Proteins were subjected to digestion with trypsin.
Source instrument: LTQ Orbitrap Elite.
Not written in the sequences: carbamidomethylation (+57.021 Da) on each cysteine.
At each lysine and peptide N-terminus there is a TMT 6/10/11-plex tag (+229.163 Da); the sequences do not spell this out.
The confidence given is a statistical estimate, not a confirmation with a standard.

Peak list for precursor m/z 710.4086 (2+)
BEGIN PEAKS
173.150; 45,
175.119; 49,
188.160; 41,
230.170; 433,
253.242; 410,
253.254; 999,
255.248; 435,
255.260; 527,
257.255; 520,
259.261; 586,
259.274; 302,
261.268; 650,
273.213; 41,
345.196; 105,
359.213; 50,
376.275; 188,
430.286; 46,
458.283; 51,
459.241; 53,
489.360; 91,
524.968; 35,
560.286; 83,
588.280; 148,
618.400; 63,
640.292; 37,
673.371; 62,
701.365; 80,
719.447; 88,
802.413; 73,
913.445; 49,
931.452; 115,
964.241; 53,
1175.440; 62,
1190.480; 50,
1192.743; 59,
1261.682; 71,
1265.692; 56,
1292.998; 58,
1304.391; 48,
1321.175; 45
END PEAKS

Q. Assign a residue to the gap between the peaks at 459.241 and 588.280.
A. For a gap of 129.039, the match is glutamate (E), with residue mass 129.043.

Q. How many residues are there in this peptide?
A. It has 8 residues.

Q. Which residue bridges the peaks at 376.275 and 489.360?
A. Here the gap is 113.085, a match for leucine or isoleucine (L/I) with its residue mass of 113.084.

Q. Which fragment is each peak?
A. y1+ = 376.28, y2+ = 489.36, y3+ = 618.40, y4+ = 719.45, b1+ = 345.20, b2+ = 459.24, b3+ = 588.28, b4+ = 701.37, b5+ = 802.41, b6+ = 931.45, b6-H2O+ = 913.45, a3+ = 560.29, a4+ = 673.37, tag ion = 230.17

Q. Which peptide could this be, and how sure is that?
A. {"DNELTELK": "secure"}

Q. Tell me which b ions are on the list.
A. b1, b2, b3, b4, b5 and b6.

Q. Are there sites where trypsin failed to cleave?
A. None.

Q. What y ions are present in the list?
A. y1, y2, y3 and y4.